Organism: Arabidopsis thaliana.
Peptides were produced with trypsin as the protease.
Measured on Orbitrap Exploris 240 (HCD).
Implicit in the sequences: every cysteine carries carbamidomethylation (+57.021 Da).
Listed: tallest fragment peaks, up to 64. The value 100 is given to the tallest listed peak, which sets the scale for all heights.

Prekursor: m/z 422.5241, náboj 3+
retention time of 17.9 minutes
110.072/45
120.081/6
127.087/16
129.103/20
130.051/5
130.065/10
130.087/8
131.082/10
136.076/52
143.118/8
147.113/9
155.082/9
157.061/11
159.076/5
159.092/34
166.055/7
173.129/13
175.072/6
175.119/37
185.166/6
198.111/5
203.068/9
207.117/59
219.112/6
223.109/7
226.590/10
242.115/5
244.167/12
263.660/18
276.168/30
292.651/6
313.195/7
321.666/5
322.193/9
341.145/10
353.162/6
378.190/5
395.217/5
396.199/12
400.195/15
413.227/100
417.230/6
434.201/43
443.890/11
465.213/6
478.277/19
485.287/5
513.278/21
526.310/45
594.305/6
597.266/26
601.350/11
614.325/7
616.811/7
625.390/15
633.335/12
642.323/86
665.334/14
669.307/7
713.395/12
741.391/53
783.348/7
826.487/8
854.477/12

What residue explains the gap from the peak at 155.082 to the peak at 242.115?
The spacing comes out at 87.033. That corresponds to serine (S), residue mass 87.032.

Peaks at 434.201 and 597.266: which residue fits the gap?
The peaks are 163.065 apart, matching tyrosine (Y) with residue mass 163.063.

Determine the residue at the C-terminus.
Arginine, written R.

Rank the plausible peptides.
GPSGSPWYGSDR (0.99)

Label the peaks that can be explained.
175.119 is y1 | 434.201 is y4 | 597.266 is y5 | 783.348 is y6 | 155.082 is b2 | 242.115 is b3 | 669.307 is b7 | 465.213 is b6-H2O | 127.087 is a2 | 136.076 is imm Y | 159.092 is imm W